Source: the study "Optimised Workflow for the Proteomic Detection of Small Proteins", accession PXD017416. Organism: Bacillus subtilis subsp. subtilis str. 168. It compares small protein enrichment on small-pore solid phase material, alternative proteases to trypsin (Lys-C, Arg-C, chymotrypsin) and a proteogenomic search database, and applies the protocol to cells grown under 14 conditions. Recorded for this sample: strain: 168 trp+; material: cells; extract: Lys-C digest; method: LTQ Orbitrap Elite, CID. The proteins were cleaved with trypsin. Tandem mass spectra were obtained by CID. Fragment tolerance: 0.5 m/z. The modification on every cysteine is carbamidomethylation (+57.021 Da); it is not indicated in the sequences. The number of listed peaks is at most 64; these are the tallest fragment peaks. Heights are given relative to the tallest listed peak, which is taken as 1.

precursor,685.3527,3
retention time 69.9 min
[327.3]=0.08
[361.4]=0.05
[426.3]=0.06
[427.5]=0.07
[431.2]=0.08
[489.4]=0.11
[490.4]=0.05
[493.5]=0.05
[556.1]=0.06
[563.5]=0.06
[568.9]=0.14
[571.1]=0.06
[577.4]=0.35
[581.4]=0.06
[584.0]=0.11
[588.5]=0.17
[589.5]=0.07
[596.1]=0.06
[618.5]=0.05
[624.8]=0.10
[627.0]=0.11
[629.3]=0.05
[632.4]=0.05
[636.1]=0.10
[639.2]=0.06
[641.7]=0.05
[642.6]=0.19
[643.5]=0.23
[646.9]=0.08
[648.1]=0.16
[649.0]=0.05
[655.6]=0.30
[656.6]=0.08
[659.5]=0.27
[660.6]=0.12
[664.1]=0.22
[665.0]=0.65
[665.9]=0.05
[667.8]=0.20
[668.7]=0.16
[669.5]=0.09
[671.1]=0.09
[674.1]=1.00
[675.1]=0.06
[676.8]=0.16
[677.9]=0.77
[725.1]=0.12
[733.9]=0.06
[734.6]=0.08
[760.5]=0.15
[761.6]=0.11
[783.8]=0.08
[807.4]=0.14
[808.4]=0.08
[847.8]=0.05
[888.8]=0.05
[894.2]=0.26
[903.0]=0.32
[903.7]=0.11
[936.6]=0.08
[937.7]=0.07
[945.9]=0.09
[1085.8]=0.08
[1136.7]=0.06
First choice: SYSSRILEDDQTAVQTLK
Chance of being right: 99%
PTMs: none; Calculated monoisotopic mass: 2053.0328 Da; Matched intensity: 24%; Cleavages seen: 10 of 17; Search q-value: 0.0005; Taxon: Bacillus subtilis
Peak annotations: y3 at 361.4; y4 at 489.4; b5-H2O at 563.5; b5 at 581.4; b10++ at 584.0; y5 at 588.5; y5 13C at 589.5; y11++ at 624.8; b11++ at 648.1; y6 at 659.5; y6 13C at 660.6; b13-H2O++ at 725.1; b13++ at 733.9; y7 at 760.5; b7 at 807.4; b7 13C at 808.4; y16++ at 903.0; b8 at 936.6